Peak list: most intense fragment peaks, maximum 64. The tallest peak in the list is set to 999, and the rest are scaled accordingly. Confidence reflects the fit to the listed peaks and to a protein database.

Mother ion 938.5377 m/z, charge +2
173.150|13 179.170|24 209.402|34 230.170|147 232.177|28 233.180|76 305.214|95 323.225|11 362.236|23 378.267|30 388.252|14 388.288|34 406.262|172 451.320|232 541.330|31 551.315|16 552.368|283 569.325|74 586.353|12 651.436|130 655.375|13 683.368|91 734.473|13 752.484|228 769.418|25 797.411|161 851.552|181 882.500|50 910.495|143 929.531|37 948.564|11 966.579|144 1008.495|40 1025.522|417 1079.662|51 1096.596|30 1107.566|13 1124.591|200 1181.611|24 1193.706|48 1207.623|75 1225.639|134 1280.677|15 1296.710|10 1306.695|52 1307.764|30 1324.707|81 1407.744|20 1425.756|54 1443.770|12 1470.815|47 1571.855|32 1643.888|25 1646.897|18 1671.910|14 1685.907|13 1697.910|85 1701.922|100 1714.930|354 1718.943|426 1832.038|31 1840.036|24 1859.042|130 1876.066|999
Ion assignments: precursor at 1876.066, b6 at 1025.522, y2 at 552.368, y1 at 451.320, y4 at 752.484, b7 at 1124.591, y5 at 851.552, b1 at 406.262, b4 at 797.411, y6 at 966.579, b5 at 910.495, b8 at 1225.639, y3 at 651.436, tag ion at 305.214, b3 at 683.368, b9 at 1324.707, b8-H2O at 1207.623, b2 at 569.325, b10 at 1425.756, b9-H2O at 1306.695, y7 at 1079.662, a5 at 882.500, y8 at 1193.706, y10 at 1470.815, b6-NH3 at 1008.495, precursor-H2O 2+ at 929.531, a2 at 541.330, a1 at 378.267, a7 at 1096.596, a4 at 769.418, b10-H2O at 1407.744, b2-H2O at 551.315, y4-H2O at 734.473, a3 at 655.375, b7-NH3 at 1107.566, y6-H2O at 948.564, a9 at 1296.710
Hits:
1. (tmtpro)-TYNNLDVTVTK(tmtpro)	high
Mods: a TMTpro tag on the N-terminus and a TMTpro tag on K11
Formula: C71[13C]14H140N16[15N]4O26
Calculated monoisotopic mass: 1875.0599 Da
Precursor error: +0.5 ppm
Bonds covered: 10 of 10
Measured neutral mass: 1875.061 Da

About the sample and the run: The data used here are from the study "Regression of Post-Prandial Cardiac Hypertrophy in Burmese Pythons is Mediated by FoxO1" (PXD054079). The sample was prepared from Python bivittatus. Sample details: material: heart ventricle tissue; mixed: pooled feeding timepoints (TMT multiplex). Proteolytic enzyme: trypsin. Instrument for these spectra: Q Exactive HF-X. Fragment peaks have been charge-reduced to 1+ wherever their charge could be determined.